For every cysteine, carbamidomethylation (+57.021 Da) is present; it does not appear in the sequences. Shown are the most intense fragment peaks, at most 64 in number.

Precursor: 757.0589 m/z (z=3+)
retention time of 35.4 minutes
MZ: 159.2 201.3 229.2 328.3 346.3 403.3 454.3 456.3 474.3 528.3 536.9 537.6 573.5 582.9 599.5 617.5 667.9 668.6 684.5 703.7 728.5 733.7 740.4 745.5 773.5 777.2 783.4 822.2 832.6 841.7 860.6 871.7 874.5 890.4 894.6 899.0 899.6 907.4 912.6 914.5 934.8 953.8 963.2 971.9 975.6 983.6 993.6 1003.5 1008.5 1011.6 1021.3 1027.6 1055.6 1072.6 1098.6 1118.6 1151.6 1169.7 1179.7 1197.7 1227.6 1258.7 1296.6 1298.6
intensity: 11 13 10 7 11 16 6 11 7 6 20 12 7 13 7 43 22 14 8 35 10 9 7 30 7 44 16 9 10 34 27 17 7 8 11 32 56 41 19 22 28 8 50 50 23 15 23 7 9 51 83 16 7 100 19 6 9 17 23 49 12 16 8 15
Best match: EVVEAVREVWPDDQPVFVR [99%]
Formula: C103H157N27O31; Calculated mass: 2268.1539 Da; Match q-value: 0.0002; Neutral mass: 2268.155 Da; Stretches of unproven order: E1-V2, P15-R19
Peak assignments: y(9) (1072.6), y(17)²⁺ (1021.3), b(9) (1011.6), y(16)²⁺ (971.9), b(10) (1197.7), y(5) (617.5), y(15)²⁺ (907.4), y(6) (745.5), y(7) (860.6), b(9)-H2O (993.6), b(10)-H2O (1179.7), y(8) (975.6), y(9)²⁺ (536.9), b(8) (912.6), y(14)²⁺ (871.7), y(10) (1258.7), y(3)-H2O (403.3), b(7) (783.4), a(2) (201.3), imm W (159.2), b(8)-H2O (894.6), y(6)-NH3 (728.5), b(2) (229.2), y(13)²⁺ (822.2), y(9)-NH3 (1055.6), b(3) (328.3), b(5) (528.3)

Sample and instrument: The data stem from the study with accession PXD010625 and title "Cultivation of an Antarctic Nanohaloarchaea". Experimental condition: run type: fraction series; organism: Candidatus Nanohaloarchaeum antarcticus with Halorubrum lacusprofundi (enrichment co-culture); material: cells (whole cell protein extract); extract: SDS-PAGE gel slice, in-gel trypsin digest; fraction: gel slice below 52 kDa. Proteins were subjected to digestion with trypsin. Note that the instrument was Orbitrap Fusion Lumos. Fragment tolerance: 0.5 m/z.